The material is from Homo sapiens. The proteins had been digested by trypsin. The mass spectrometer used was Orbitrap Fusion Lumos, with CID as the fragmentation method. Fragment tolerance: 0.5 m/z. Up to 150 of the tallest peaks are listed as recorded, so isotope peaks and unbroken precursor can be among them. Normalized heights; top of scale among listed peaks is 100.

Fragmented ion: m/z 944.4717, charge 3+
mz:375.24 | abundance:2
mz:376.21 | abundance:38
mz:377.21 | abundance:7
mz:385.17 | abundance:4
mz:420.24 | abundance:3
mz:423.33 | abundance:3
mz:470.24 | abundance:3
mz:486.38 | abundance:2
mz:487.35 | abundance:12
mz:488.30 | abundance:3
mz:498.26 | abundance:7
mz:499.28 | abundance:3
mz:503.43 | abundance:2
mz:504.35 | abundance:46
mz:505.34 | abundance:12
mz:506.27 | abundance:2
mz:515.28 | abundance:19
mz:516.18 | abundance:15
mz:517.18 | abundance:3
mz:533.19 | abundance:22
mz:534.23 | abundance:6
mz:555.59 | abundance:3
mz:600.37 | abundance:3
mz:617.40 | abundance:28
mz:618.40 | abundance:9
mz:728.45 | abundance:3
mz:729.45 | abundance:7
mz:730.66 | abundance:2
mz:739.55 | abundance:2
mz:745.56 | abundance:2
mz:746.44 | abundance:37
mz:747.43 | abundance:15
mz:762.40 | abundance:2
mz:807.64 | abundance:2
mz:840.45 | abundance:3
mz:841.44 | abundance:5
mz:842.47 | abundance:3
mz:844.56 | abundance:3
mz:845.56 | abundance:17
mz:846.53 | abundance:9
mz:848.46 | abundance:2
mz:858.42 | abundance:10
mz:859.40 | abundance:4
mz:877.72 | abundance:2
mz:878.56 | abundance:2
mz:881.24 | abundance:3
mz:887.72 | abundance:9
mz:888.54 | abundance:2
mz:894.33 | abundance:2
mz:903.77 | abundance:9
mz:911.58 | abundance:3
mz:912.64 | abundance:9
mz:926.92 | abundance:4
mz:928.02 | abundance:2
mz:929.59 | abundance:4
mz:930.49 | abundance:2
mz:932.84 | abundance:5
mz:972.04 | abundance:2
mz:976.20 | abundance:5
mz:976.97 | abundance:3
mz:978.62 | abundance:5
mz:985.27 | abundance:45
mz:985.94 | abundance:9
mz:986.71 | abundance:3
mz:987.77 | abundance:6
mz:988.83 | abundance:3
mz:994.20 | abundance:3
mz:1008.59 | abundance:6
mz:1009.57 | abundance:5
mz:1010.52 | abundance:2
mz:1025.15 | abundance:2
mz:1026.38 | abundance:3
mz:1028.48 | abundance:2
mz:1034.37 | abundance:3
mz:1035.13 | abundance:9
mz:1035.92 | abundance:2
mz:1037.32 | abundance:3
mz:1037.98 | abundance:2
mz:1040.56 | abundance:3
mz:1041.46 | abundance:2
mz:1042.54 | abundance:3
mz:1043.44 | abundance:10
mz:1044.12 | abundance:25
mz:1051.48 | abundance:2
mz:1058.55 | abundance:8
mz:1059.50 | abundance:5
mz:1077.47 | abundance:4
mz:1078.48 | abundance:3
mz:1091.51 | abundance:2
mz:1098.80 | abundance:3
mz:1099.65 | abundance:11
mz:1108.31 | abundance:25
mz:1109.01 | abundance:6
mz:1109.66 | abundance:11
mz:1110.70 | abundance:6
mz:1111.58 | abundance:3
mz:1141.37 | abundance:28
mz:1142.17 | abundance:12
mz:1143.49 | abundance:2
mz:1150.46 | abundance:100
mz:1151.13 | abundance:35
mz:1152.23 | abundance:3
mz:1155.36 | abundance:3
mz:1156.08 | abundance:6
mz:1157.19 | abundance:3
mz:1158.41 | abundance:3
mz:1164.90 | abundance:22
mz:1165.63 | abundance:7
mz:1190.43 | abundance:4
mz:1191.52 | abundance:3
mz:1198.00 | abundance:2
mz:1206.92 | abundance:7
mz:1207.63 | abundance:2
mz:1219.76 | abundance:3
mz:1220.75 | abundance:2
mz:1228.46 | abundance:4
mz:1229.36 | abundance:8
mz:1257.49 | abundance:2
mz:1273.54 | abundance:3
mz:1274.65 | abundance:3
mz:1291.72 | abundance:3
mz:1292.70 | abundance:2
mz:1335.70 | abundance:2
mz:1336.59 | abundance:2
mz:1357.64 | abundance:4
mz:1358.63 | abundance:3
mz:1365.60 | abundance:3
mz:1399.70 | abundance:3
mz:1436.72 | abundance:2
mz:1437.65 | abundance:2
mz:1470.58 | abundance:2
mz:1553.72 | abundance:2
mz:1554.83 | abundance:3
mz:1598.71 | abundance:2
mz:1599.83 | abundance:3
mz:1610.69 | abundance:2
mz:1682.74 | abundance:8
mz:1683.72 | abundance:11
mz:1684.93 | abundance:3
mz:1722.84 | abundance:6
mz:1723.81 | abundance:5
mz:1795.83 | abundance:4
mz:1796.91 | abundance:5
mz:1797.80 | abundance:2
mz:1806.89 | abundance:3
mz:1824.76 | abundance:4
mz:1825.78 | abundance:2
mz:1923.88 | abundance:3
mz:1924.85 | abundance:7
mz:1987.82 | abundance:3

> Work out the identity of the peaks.
y1 +K[TMT6plex] 376.21
y2 +Q 504.35
y3 +L 617.40
y4 +E 746.44
y5 +V 845.56
y6 +Y 1008.59
y7 +T 1109.66
y12++ 887.72
y17++ 1150.46
b4 420.24
b5 +L 533.19
b8 +PEV 858.42
b9 +A 929.59
b10 +E 1058.55
b12 +C[Carbamidomethyl]F 1365.60
b15 +DEI 1722.84
b16++ +T 912.64
b18++ +YV 1043.44
b19++ +E 1108.31
b20++ +L 1164.90
y2-NH3 487.35
y3-NH3 600.37
y4-H2O 728.45
y4-NH3 729.45
b5-H2O 515.28
b8-H2O 840.45
b8-NH3 841.44
b17-H2O++ 985.27
y17-H2O++ or y17-NH3++ 1141.37
y1 M+1 377.21
y2-NH3 M+1 488.30
y2 M+1 505.34
b5 M+1 534.23
y3 M+1 618.40
y4 M+1 747.43
b8-NH3 M+1 842.47
y5 M+1 846.53
b8 M+1 859.40
b9 M+1 930.49
y6 M+1 1009.57
b10 M+1 1059.50
y7 M+1 1110.70
b15 M+1 1723.81

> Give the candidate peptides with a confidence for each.
1) GNFTLPEVAEC[Carbamidomethyl]FDEITYVELQK[TMT6plex] | firm, 99%

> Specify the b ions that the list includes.
b4, b5, b8, b9, b10, b12, b15, b16, b18, b19 and b20.

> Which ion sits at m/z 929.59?
It is b9 at m/z 929.59: the first 9 residues (GNFTLPEVA), charge 1+.